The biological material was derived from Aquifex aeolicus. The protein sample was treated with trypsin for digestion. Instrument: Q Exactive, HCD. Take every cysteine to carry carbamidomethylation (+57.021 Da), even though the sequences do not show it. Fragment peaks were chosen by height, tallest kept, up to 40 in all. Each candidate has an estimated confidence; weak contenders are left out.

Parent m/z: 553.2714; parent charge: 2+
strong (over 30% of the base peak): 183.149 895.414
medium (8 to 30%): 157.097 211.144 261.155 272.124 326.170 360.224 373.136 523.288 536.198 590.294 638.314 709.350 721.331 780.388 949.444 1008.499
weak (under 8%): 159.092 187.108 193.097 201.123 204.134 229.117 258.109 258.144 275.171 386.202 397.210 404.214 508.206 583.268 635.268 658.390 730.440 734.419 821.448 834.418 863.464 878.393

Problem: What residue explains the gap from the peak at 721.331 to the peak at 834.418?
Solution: The gap amounts to 113.087; the matching residue is leucine or isoleucine (L/I) at residue mass 113.084.

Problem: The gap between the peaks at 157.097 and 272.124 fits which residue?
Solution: Delta = 115.027; match: aspartate (D) (residue mass 115.027).

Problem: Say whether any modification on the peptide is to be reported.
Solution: No.

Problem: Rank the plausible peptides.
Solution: GVDLMWEQK (prob. 99%)

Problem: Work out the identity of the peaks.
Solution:
m/z 157.097: b(2)
m/z 159.092: W immonium
m/z 258.144: y(2)-NH3
m/z 272.124: b(3)
m/z 275.171: y(2)
m/z 386.202: y(3)-H2O
m/z 404.214: y(3)
m/z 590.294: y(4)
m/z 721.331: y(5)
m/z 834.418: y(6)
m/z 949.444: y(7)

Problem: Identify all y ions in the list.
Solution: y2, y3, y4, y5, y6 and y7.

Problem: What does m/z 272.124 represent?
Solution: m/z 272.124 is due to b(3), that is, the first 3 residues (GVD), charge 1+.